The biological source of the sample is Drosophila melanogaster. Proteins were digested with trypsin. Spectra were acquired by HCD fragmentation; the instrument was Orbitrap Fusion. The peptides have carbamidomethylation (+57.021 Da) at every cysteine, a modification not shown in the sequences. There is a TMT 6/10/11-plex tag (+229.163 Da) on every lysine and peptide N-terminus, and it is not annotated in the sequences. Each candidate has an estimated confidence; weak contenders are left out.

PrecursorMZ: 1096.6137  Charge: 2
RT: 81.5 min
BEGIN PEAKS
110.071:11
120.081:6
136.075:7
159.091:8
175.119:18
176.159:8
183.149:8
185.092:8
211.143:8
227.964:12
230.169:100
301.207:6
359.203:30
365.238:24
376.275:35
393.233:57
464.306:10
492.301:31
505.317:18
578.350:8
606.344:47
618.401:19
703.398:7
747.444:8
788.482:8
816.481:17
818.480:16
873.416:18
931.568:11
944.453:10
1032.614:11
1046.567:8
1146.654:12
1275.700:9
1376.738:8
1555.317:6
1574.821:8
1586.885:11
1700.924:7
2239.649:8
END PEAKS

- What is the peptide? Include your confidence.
  YVNPLTENTLAEIEK
Confidence in the match: 99%
Runners-up: none in contention

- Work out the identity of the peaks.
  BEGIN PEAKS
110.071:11 ?
120.081:6 ?
136.075:7 imm(Y)
159.091:8 ?
175.119:18 ?
176.159:8 ?
183.149:8 int. PL-28
185.092:8 ?
211.143:8 int. PL
227.964:12 ?
230.169:100 tag ion
301.207:6 ?
359.203:30 ?
365.238:24 a1
376.275:35 y1
393.233:57 b1
464.306:10 a2
492.301:31 b2
505.317:18 y2
578.350:8 a3
606.344:47 b3
618.401:19 y3
703.398:7 b4
747.444:8 y4
788.482:8 a5
816.481:17 b5
818.480:16 y5
873.416:18 ?
931.568:11 y6
944.453:10 ?
1032.614:11 y7
1046.567:8 b7
1146.654:12 y8
1275.700:9 y9
1376.738:8 y10
1555.317:6 ?
1574.821:8 b12
1586.885:11 y12
1700.924:7 y13
2239.649:8 ?
END PEAKS

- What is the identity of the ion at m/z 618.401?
  m/z 618.401 corresponds to y3, i.e. the last 3 residues (IEK), charge 1+.